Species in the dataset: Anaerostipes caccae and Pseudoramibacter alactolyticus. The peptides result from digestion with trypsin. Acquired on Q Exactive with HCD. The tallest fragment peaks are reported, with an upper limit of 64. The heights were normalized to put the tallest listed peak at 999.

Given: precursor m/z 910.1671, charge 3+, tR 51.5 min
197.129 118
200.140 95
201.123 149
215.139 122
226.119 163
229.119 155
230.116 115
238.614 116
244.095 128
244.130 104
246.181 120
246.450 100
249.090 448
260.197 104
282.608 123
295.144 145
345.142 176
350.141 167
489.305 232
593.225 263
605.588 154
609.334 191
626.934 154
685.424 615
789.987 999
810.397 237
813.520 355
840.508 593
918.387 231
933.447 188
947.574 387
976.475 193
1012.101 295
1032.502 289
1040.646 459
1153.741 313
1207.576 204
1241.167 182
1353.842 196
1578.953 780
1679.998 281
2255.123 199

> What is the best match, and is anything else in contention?
1) M(+15.99)TTQDIETITPQSLINIKPVTAAVK (confidence 99%)

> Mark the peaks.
{"197.13": "int(PV)", "201.12": "int(SL)", "215.14": "int(TI)", "226.12": "int(PQ)", "229.12": "int(DI)", "230.12": "int(TQ)", "244.10": "int(QD)", "244.13": "int(TAA)", "246.18": "y_2", "249.09": "b_2", "345.14": "int(TQD)", "350.14": "b_3", "489.31": "y_5", "593.23": "b_5", "685.42": "y_7", "789.99": "y_15 2+", "813.52": "y_8", "840.51": "y_16 2+", "918.39": "b_8-H2O", "947.57": "y_18 2+", "1012.10": "y_19 2+", "1040.65": "y_10", "1153.74": "y_11", "1353.84": "y_13", "1578.95": "y_15", "1680.00": "y_16"}

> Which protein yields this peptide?
DNA-directed RNA polymerase subunit beta (rpoB, B0MHE5, Anaerostipes caccae), residues 493 to 517.